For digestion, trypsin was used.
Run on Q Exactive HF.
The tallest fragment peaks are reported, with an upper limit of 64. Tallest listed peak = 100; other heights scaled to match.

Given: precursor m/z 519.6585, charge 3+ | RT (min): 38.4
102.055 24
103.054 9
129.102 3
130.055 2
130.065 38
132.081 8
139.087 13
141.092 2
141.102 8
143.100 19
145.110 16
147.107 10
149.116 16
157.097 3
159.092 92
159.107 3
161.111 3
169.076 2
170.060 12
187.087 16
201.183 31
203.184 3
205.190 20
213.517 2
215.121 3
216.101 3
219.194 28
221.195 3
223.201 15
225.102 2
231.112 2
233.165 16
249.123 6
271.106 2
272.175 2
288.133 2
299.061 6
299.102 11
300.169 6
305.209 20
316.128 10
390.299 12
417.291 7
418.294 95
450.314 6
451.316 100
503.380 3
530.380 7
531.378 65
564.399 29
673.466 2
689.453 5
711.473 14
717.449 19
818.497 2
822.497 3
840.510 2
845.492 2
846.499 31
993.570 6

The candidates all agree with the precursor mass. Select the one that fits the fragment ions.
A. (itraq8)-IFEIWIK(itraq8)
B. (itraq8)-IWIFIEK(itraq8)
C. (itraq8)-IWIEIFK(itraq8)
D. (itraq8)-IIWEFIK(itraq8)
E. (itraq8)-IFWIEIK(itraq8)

D

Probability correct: 98%
Assignments:
451.316	y1
418.294	b1
159.092	immonium W
531.378	b2
846.499	b4
564.399	y2
102.055	immonium E
305.209	whole tag
711.473	y3
390.299	a1
316.128	int. WE
300.169	int. IW
993.570	b5
822.497	y4-H2O
503.380	a2
840.510	y4
272.175	int. IW-CO
288.133	int. WE-CO